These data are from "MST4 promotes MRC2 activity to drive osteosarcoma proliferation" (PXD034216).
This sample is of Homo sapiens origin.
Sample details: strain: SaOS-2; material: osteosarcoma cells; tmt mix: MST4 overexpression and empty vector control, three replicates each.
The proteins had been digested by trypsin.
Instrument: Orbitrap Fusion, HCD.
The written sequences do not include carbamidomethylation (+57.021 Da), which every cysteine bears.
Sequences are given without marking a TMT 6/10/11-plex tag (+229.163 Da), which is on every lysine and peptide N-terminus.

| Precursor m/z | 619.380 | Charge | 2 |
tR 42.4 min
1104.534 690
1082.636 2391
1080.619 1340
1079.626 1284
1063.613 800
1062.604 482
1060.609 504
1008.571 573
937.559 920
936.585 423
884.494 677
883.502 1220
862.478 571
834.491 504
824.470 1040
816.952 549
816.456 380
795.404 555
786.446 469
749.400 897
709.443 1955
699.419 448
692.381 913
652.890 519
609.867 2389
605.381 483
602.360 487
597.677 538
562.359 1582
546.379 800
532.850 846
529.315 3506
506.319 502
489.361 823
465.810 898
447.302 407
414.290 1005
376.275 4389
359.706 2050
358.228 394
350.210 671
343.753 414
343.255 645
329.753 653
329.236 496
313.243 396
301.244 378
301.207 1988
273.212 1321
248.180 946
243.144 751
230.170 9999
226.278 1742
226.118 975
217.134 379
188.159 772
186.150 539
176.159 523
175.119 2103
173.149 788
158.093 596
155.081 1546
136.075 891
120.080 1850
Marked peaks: 376.275 y1 +K; 489.361 y2 +I; 546.379 y3 +G; 709.443 y4 +Y; 824.470 y5 +D; 937.559 y6 +L; 301.207 b1 +A; 414.290 b2 +L; 529.315 b3 +D; 692.381 b4 +Y; 749.400 b5 +G; 862.478 b6 +I; 273.212 a1; 834.491 a6; 136.075 immonium Y; 230.170 whole tag
Candidate peptides:
1) ALDYGIK [0.40]
2) AIDYGIK [0.40]
3) ALDYGLK [0.20]